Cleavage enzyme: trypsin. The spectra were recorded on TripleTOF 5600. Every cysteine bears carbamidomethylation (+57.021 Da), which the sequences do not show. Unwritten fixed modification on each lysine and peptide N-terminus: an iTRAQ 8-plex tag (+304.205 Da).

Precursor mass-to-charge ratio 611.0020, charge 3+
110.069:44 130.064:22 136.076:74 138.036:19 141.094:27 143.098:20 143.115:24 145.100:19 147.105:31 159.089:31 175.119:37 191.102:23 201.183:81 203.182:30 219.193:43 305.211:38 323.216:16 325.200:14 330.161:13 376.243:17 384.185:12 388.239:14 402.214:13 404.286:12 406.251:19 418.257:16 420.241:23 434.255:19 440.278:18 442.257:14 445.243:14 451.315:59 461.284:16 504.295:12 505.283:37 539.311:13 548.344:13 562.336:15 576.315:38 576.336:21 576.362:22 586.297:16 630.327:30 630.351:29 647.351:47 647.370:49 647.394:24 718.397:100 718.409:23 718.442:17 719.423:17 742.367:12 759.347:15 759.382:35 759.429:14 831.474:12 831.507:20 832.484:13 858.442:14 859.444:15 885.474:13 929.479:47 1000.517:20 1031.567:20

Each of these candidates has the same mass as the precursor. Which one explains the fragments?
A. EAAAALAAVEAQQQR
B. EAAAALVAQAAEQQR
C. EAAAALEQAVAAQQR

Result: A, EAAAALAAVEAQQQR. Matched b and y ions by option: 12 for A, 8 for B and 8 for C.

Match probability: 99%
Identified fragments: 175.12 y1, 305.21 tag ion, 434.26 b1, 505.28 b2, 548.34 a3, 576.34 b3, 630.33 y5, 647.37 b4, 718.41 b5, 759.38 y6, 831.47 b6, 858.44 y7, 859.44 y7 iso1, 929.48 y8, 1000.52 y9